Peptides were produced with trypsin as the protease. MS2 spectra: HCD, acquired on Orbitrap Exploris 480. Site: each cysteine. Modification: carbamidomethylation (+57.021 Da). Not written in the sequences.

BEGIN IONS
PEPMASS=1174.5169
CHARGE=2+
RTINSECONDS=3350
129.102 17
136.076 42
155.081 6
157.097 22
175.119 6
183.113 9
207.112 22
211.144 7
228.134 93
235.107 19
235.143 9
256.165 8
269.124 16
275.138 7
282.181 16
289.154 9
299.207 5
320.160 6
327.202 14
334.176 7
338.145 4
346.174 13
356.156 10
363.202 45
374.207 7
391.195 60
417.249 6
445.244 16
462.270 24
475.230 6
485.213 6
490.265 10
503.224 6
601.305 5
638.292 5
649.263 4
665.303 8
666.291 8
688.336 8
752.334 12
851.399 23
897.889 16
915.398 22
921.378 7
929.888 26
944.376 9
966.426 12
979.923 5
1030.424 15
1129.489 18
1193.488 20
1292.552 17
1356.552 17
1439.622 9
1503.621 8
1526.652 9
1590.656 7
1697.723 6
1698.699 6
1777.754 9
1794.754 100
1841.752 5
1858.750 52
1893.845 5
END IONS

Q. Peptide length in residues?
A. The peptide is 21 residues long.

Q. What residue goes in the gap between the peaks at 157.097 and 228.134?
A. Here the gap is 71.037, a match for alanine (A) with its residue mass of 71.037.

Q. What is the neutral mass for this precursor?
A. Take the m/z, subtract 1.00728, multiply what remains by 2, and you get 2347.019 Da.

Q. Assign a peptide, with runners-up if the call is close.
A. GVAYVPGNSFYYDYSGANTM[+15.9949]R, probability 99%

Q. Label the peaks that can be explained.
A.
- 129.102: a2
- 136.076: imm. Y
- 155.081: int(PG)
- 157.097: b2
- 175.119: y1
- 207.112: int(AY-CO)
- 228.134: b3
- 235.107: int(AY)
- 269.124: int(PGN)
- 334.176: int(VAY)
- 356.156: int(PGNS)
- 363.202: a4
- 391.195: b4
- 462.270: a5
- 490.265: b5
- 503.224: int(PGNSF)
- 601.305: y6-CH4SO
- 665.303: y6
- 666.291: int(PGNSFY)
- 688.336: y7-CH4SO
- 752.334: y7
- 851.399: y8-CH4SO
- 897.889: y16-CH4SO++
- 915.398: y8
- 921.378: y16-NH3++
- 929.888: y16++
- 966.426: y9-CH4SO
- 1030.424: y9
- 1129.489: y10-CH4SO
- 1193.488: y10
- 1292.552: y11-CH4SO
- 1356.552: y11
- 1439.622: y12-CH4SO
- 1503.621: y12
- 1526.652: y13-CH4SO
- 1590.656: y13
- 1697.723: y15-CH4SO
- 1794.754: b17-NH3
- 1841.752: y16-NH3
- 1893.845: y17-CH4SO

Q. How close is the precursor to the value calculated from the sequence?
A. The theoretical m/z is 1174.5181, which gives an error of -1.0 ppm.

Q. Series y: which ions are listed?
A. y1, y6, y7, y8, y9, y10, y11, y12, y13 and y16.

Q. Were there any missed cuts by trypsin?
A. No site was missed.

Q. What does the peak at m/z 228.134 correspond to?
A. The ion b3 accounts for m/z 228.134: the first 3 residues (GVA), charge 1+.